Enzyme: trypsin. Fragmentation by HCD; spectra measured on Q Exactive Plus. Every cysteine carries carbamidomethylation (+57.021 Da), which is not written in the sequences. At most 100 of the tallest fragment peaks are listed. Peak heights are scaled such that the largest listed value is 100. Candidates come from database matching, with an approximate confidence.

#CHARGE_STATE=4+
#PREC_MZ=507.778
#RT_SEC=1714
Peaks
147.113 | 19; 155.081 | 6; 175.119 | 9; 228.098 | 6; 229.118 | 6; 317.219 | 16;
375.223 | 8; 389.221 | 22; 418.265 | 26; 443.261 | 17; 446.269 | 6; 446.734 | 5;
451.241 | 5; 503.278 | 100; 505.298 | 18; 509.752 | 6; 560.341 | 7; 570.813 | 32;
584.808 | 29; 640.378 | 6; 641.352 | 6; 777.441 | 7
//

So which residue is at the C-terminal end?
Lysine, i.e. K.

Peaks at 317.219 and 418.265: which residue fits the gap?
Between the peaks lies a gap of 101.046, matching threonine (T), for which the residue mass is 101.048.

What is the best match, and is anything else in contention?
LATRPTHLDYLNQSTGLK [99%]

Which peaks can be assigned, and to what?
y1 147.113
LD internal 229.118
y3 317.219
b7++ 389.221
y4 418.265
b9++ 503.278
y5 505.298
b10++ 584.808
b6 640.378
b11++ 641.352
b7 777.441

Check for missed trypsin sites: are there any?
No missed sites.

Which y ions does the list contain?
y1, y3, y4 and y5.

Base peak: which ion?
The ion b9++ gives the peak at m/z 503.278; it corresponds to the first 9 residues (LATRPTHLD), charge 2+.

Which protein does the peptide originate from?
YciI-like protein (CCNA_00067, A0A0H3C3P4), residues 19 to 36.